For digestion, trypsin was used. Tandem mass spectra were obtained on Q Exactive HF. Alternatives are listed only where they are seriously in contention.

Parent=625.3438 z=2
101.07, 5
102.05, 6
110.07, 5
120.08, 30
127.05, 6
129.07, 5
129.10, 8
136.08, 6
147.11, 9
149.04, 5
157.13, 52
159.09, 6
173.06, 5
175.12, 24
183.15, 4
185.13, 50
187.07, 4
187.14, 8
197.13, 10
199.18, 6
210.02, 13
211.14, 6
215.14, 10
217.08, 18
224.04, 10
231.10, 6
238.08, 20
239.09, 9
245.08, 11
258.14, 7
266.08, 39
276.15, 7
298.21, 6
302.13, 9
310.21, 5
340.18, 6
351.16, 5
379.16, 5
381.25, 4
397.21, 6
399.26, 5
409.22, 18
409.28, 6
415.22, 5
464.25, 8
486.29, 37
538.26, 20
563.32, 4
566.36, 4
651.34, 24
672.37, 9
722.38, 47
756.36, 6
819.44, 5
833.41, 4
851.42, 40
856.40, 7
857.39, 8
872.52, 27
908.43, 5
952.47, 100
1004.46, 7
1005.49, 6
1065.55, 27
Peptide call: ALITEALEYAR
Estimated confidence: confident
Alternatives: none found
Modifications: none | Molecular formula: C56H92N14O18 | Calculated mass: 1248.6714 Da | Precursor error: +1.3 ppm | Matched intensity: 54% | Cleavages seen: 8 of 10 | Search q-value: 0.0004
Marked peaks:
mz,ion
952.47,y8
157.13,a2
185.13,b2
722.38,y6
851.42,y7
1065.55,y9
175.12,y1
651.34,y5
538.26,y4
409.22,y3
197.13,internal IT-H2O
215.14,internal IT
302.13,internal TEA
187.14,internal IT-CO
298.21,b3
136.08,Imm-Y
231.10,internal TE
102.05,Imm-E
399.26,b4
415.22,internal ITEA
833.41,y7-H2O
381.25,b4-H2O